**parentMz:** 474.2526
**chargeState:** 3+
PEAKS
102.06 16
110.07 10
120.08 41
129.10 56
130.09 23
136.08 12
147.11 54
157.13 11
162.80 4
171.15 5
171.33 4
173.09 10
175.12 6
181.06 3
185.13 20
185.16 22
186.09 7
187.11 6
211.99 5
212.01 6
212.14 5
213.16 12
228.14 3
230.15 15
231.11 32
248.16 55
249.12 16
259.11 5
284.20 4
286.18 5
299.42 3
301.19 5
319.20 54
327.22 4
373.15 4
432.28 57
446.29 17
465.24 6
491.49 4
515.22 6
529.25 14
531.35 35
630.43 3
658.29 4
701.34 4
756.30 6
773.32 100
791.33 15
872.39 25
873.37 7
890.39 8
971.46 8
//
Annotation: 102.06 is a1 | 120.08 is F immonium | 129.10 is y1-H2O | 130.09 is y1-NH3 | 147.11 is y1 | 157.13 is int IA-CO | 173.09 is int AT | 185.13 is int IA | 185.16 is int VI-CO | 213.16 is int VI | 230.15 is y2-H2O | 248.16 is y2 | 249.12 is a2 | 259.11 is b2-H2O | 284.20 is int VIA | 286.18 is int IAT | 301.19 is y3-H2O | 319.20 is y3 | 373.15 is b3-H2O | 432.28 is y4 | 515.22 is int NRED | 529.25 is b4-H2O | 531.35 is y5 | 658.29 is b5-H2O | 773.32 is b6-H2O | 791.33 is b6 | 872.39 is b7-H2O | 873.37 is b7-NH3 | 890.39 is b7 | 971.46 is b8-H2O
Top hit: EFNREDVVIATK (confident)
Cleavages seen: 6 of 11 | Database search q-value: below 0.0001 | Protein's organism: Bacillus subtilis | Stretches of unproven order: E1-D6

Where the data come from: The sample was sourced from Bacillus subtilis subsp. subtilis str. 168. Experimental condition: strain: 168. The digest was prepared with trypsin. MS/MS acquired on Q Exactive.